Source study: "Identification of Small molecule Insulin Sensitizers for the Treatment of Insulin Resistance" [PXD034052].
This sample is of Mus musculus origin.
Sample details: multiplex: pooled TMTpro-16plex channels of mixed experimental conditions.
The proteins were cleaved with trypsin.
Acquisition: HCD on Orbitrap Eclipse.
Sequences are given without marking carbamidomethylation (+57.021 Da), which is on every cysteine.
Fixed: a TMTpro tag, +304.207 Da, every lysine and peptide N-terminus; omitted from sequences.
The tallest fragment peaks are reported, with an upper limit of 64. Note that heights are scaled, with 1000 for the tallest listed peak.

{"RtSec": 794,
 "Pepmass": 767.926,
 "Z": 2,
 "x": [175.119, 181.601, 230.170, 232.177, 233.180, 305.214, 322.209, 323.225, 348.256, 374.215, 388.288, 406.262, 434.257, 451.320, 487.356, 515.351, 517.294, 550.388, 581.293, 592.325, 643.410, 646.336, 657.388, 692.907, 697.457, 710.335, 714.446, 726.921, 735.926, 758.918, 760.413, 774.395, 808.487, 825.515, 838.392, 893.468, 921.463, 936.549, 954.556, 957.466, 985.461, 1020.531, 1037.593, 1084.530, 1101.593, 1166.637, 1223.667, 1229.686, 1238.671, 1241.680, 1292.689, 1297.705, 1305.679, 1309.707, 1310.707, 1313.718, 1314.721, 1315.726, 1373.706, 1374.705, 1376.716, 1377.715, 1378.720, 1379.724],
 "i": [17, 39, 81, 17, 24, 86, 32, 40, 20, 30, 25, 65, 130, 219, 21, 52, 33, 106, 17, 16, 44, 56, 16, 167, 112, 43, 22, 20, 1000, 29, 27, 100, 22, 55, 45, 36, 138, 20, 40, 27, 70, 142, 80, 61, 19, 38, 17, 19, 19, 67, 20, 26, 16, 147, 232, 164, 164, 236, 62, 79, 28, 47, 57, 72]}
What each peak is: {"y1": 451.320, "y2": 550.388, "y3": 697.457, "y4": 825.515, "y5": 954.556, "y6": 1101.593, "b1": 434.257, "b2": 581.293, "b3": 710.335, "b4": 838.392, "b5": 985.461, "b6": 1084.530, "y4-NH3": 808.487, "y5-H2O": 936.549, "y6-CH4SO": 1037.593, "b2-CH4SO": 517.294, "b3-CH4SO": 646.336, "b4-CH4SO": 774.395, "b5-CH4SO": 921.463, "b6-CH4SO": 1020.531, "a1": 406.262, "a5": 957.466, "p-CH4SO++": 735.926, "p-H2O++": 758.918, "intact tag": 305.214}
Candidates, best first:
  EM[Oxidation]EQFVK, 99%
Mods: oxidation on M2
Formula: C56[13C]14H113N11[15N]4O20S
Share of listed intensity explained: 55%
Protein: Testin (Tes, P47226)
Measured neutral mass: 1533.837 Da
Order not fixed by the main ion series: none